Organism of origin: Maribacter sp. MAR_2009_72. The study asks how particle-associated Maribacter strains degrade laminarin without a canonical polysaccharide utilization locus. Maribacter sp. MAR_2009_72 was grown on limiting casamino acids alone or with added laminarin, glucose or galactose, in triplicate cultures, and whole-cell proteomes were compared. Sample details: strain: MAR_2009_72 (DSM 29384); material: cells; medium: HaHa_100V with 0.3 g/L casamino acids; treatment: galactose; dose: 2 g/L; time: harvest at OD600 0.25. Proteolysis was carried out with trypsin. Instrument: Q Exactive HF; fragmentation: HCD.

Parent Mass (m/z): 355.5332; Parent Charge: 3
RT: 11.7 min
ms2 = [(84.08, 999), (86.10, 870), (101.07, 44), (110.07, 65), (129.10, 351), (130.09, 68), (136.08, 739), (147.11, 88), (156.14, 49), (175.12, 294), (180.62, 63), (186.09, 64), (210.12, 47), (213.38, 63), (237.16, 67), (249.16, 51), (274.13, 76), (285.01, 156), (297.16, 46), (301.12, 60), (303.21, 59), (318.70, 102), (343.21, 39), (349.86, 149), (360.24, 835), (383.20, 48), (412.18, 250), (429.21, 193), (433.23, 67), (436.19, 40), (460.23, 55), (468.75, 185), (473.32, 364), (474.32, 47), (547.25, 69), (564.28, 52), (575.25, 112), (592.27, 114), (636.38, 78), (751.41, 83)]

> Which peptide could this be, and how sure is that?
KANDYLGKR
Match probability: 0.99

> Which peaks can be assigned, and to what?
imm(K-NH3) (84.08) | imm(L/I) (86.10) | imm(Y) (136.08) | y1 (175.12) | y3^2 (180.62) | internal AN (186.09) | y4^2 (237.16) | b3-NH3 (297.16) | internal AND (301.12) | y2 (303.21) | y5^2 (318.70) | y3-NH3 (343.21) | parent-NH3^3 (349.86) | y3 (360.24) | b4-NH3 (412.18) | b4 (429.21) | y7^2 (433.23) | y8-NH3^2 (460.23) | y8^2 (468.75) | y4 (473.32) | a5 (564.28) | b5-NH3 (575.25) | b5 (592.27) | y5 (636.38) | y6 (751.41)

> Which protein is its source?
ATP synthase gamma chain (atpG, A0A1H4L7V5, Maribacter dokdonensis), residues 121 to 129.

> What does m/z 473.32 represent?
Assignment for m/z 473.32: y4, i.e. the last 4 residues (LGKR), charge 1+.

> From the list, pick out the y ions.
y1, y2, y3, y4, y5, y6, y7 and y8.